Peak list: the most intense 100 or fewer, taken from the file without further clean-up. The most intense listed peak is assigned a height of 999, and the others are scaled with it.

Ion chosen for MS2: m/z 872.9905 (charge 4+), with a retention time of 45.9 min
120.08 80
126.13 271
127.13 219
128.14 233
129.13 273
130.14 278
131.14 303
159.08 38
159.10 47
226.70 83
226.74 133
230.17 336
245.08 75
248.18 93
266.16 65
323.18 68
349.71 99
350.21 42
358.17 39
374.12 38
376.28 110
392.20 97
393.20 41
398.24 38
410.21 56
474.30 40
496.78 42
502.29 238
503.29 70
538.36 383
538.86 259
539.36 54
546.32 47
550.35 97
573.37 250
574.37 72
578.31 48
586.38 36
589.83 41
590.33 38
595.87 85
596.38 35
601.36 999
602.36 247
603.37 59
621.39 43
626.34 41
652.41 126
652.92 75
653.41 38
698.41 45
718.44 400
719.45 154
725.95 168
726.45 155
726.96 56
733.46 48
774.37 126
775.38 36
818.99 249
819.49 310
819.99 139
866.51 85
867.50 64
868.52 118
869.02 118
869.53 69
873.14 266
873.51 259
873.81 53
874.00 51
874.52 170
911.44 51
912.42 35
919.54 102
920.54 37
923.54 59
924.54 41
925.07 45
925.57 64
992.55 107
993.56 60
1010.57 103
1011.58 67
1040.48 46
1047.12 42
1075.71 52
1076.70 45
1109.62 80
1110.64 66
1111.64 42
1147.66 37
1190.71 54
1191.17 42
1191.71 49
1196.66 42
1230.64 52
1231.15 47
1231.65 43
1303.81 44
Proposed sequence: (+229.16)-TGNVPPAGSVSAEDELVWFLDK(+229.16)PASSK(+229.16)
Confidence: 0.99
Next best: -
PTMs: a TMT 6/10/11-plex tag on the N-terminus, a TMT 6/10/11-plex tag on K22 and a TMT 6/10/11-plex tag on K27
Elemental formula: C149[13C]12H253N34[15N]3O48
Monoisotopic mass: 3487.8807 Da
Error: +14.9 ppm
Matched intensity: 79%
Matched peaks:
Imm-F	120.08
reporter	126.13
reporter	127.13
reporter	128.14
reporter	129.13
reporter	130.14
reporter	131.14
internal-SA	159.08
Imm-W	159.10
whole tag	230.17
internal-ED	245.08
internal-PPA	266.16
internal-PPAG	323.18
internal-DEL	358.17
internal-EDE	374.12
y1	376.28
internal-PPAGS	410.21
a3	474.30
b3	502.29
b3 13C	503.29
y6++	538.36
y6++ 13C	538.86
y6++ 13C2	539.36
y10+++	546.32
y3	550.35
a4	573.37
a4 13C	574.37
internal-LDK(+229.16)	586.38
y7++	595.87
y7++ 13C	596.38
b4	601.36
b4 13C	602.36
y4-H2O	603.37
y4	621.39
y8++	652.41
y8++ 13C	652.92
y8++ 13C2	653.41
b5	698.41
y5	718.44
y5 13C	719.45
y9++	725.95
y9++ 13C	726.45
y9++ 13C2	726.96
internal-FLDK(+229.16)	733.46
y10++	818.99
y10++ 13C	819.49
y10++ 13C2	819.99
b7	866.51
b7 13C	867.50
y11++	868.52
y11++ 13C	869.02
y11++ 13C2	869.53
b8	923.54
b8 13C	924.54
y12++	925.07
y12++ 13C	925.57
b9-H2O	992.55
b9-H2O 13C	993.56
b9	1010.57
b9 13C	1011.58
y14++	1047.12
y6	1075.71
y6 13C	1076.70
b10	1109.62
b10 13C	1110.64
b10 13C2	1111.64
b11	1196.66
y8	1303.81

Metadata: The material is from Arabidopsis thaliana. Recorded for this sample: material: whole seedlings. For digestion, trypsin was used. Acquisition: HCD on Q Exactive.